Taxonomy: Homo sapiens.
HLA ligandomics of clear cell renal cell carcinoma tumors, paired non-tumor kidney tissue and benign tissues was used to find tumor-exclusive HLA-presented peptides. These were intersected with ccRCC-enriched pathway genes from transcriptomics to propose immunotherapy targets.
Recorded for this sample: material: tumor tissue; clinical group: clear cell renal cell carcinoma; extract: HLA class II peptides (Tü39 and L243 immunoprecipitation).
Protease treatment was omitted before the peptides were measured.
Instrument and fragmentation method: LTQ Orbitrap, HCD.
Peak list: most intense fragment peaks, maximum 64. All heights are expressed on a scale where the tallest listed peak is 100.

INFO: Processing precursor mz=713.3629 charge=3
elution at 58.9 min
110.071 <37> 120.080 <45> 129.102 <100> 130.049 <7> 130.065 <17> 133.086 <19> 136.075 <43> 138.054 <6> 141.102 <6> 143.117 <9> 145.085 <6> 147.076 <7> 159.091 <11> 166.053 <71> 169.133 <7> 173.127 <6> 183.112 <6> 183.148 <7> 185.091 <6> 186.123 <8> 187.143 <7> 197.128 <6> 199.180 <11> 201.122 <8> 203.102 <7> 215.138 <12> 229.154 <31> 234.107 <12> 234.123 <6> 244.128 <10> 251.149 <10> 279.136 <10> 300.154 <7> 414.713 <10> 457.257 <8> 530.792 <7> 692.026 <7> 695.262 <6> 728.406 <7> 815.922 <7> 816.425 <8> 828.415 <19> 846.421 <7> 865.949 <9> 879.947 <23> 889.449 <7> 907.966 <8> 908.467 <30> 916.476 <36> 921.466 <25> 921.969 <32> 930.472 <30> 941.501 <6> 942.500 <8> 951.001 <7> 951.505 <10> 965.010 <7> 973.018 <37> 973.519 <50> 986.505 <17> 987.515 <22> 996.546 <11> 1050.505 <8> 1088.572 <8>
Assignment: [+42.0106]-SGKDRIEIFPSRMAQTIM[+15.9949] [fairly high]
Mods: acetylation on the N-terminus and oxidation on M18
Mass error: +0.4 ppm
Explained intensity: 34%
Backbone bonds with an ion: 8 of 17
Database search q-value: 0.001
Protein match: V-type proton ATPase subunit D (ATP6V1D, Q9Y5K8)
Organism: Homo sapiens
Order not shown by the fragments: G2-E7, P10-A14
Identified fragments: y1 166.053, imm F 120.080, b16-H2O++ isotope 921.969, b16++ 930.472, b16-H2O++ 921.466, b15++ 879.947, b7 828.415, y9-CH4SO 986.505, y2-CH4SO 215.138, b7++ 414.713, y2 279.136, y9 1050.505, b14++ isotope 816.425, b9 1088.572, precursor-CH4SO+++ 692.026, y8-CH4SO 889.449, b14++ 815.922, b1 130.049, b8 941.501